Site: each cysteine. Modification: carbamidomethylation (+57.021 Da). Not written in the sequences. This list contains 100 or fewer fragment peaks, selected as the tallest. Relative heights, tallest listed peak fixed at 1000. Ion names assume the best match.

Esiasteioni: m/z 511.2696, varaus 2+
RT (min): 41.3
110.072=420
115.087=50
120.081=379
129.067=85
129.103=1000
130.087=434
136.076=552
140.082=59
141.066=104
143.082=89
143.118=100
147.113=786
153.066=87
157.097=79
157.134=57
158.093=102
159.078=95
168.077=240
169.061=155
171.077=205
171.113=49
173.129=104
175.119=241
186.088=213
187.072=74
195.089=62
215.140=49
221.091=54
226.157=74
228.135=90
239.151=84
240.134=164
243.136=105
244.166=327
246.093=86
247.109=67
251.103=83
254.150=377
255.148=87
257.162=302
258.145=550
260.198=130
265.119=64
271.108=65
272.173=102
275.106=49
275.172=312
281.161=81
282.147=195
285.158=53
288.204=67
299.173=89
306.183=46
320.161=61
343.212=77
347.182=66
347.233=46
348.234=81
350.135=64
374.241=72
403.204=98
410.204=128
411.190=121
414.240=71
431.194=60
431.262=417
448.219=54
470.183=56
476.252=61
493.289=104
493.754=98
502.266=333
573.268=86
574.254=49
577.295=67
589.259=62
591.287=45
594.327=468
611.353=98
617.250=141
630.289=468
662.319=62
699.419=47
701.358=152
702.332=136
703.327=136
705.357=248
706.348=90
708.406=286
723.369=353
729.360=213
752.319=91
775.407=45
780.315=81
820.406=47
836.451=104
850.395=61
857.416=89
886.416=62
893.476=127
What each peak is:
129.103  y1-H2O
147.113  y1
136.076  imm Y
258.145  y2-NH3
630.289  b6-H2O
594.327  y5
130.087  y1-NH3
431.262  y4
723.369  y6
502.266  precursor-H2O^2
275.172  y2
257.162  y2-H2O
705.357  y6-H2O
168.077  b2-H2O
729.360  b7-H2O
186.088  b2
282.147  b3-NH3
169.061  b2-NH3
410.204  b4-H2O
893.476  y8
411.190  b4-NH3
243.136  int IE
836.451  y7
158.093  a2
143.118  int GI-CO
228.135  int VQ
706.348  y6-NH3
299.173  b3
857.416  b8-H2O
573.268  b5-H2O
281.161  b3-H2O
157.097  int GV
374.241  y3
414.240  y4-NH3
577.295  y5-NH3
350.135  int EYG
320.161  int YGV
221.091  int YG
448.219  int YGVQ
285.158  int GVQ
574.254  b5-NH3
171.113  int GI
215.140  int IE-CO
Top candidate: QGIEYGVQK
Posterior probability: 0.99
Mods: none; Monoisotopic mass: 1020.5240 Da; Precursor mass error: +0.6 ppm; Matched intensity: 60%; Cleavages seen: 8 of 8; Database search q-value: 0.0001; Protein's organism: Bombyx mori
Probable co-eluting peptide: HGSMGFYPK/2 at m/z 512.24, with b2 195.089, y2 244.166, b5 470.183, b6 617.250, b7 780.315, y8 886.416

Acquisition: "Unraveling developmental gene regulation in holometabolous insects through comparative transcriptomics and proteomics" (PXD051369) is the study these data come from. The sample material stems from Bombyx mori. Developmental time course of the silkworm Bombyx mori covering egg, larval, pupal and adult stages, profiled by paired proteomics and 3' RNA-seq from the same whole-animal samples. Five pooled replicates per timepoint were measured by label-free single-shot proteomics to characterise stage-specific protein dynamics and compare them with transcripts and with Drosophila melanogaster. Sample details: material: whole animal; time: pupa, day 3 post-pupation; stage: pupa. The sample was digested using trypsin. Acquired on Orbitrap Exploris 480 with HCD.